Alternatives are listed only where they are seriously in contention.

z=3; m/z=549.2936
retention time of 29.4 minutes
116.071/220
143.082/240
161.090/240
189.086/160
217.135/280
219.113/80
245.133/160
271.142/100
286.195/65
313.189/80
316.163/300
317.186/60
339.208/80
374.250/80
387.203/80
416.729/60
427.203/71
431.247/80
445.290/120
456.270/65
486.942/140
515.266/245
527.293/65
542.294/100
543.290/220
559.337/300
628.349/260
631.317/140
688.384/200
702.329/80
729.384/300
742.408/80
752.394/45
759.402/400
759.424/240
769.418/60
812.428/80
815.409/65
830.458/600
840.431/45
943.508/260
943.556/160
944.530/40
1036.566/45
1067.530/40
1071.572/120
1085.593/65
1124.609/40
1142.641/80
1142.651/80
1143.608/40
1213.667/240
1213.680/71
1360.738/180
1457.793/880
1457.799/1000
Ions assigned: 374.250 y3 +ARK; 445.290 y4 +A; 559.337 y5 +N; 688.384 y6 +E; 759.402 y7 +A; 830.458 y8 +A; 1071.572 y10 +QL; 1142.641 y11 +A; 1213.667 y12 +A; 1360.738 y13 +F; 1457.793 y14 +P; 729.384 y14^2; 189.086 b2 +ST; 542.294 y5-NH3; 812.428 y8-H2O; 527.293 y10-H2O^2; 1124.609 y11-H2O; 161.090 a2; 543.290 parent-H2O^3; 143.082 int AA; 219.113 int FA; 271.142 int AAQ; 313.189 int AQL; 387.203 int PFAA; 515.266 int PFAAQ; 628.349 int PFAAQL
Call: STPFAAQLAAENAARK - 0.99
Modifications: none
Formula: C71H116N22O23
Calculated mass: 1644.8584 Da
Error: +0.4 ppm
Bonds covered: 11 of 15
Precursor neutral mass: 1644.859 Da

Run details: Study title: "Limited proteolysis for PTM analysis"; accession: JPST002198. Digest: trypsin. Mass spectrometer: TripleTOF 5600.